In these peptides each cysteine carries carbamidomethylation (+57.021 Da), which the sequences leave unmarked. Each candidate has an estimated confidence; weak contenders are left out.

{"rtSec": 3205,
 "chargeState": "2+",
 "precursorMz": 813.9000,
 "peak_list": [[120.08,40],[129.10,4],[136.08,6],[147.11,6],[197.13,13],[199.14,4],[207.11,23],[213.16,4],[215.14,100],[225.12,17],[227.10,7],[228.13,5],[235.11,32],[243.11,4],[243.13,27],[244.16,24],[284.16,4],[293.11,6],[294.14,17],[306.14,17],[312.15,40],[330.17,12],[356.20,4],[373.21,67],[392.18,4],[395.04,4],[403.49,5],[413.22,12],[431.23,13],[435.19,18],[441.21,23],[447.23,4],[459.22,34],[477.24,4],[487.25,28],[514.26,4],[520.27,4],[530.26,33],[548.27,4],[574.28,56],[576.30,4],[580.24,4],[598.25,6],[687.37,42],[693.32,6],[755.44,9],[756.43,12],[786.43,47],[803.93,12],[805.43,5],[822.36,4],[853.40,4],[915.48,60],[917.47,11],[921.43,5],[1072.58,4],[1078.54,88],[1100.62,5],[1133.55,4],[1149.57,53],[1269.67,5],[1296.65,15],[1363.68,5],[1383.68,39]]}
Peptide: EISFAYEVLSNPEK isolated at M+1
Match confidence: fairly confident, 90%
Modifications: none; Calculated monoisotopic mass: 1624.7985 Da; Cleavages seen: 11 of 13; Order taken from the database: E1-I2, P12-E13
Peaks accounted for: 120.08: F immonium; 129.10: y1-18; 136.08: Y immonium; 147.11: y1; 207.11: SF-28 internal; 213.16: VL internal; 215.14: a2; 225.12: b2-18; 227.10: PE internal; 235.11: SF internal; 243.13: b2; 293.11: YE internal; 306.14: SFA internal; 312.15: b3-18; 330.17: b3; 373.21: y3; 392.18: YEV internal; 459.22: b4-18; 477.24: b4; 487.25: y4; 520.27: a5; 530.26: b5-18; 548.27: b5; 574.28: y5; 687.37: y6; 693.32: b6-18; 786.43: y7; 822.36: b7-18; 915.48: y8; 921.43: b8-18; 1078.54: y9; 1149.57: y10; 1296.65: y11; 1383.68: y12

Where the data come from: Material from Homo sapiens was analysed. Digested with trypsin. The technique used to fragment the peptides was HCD.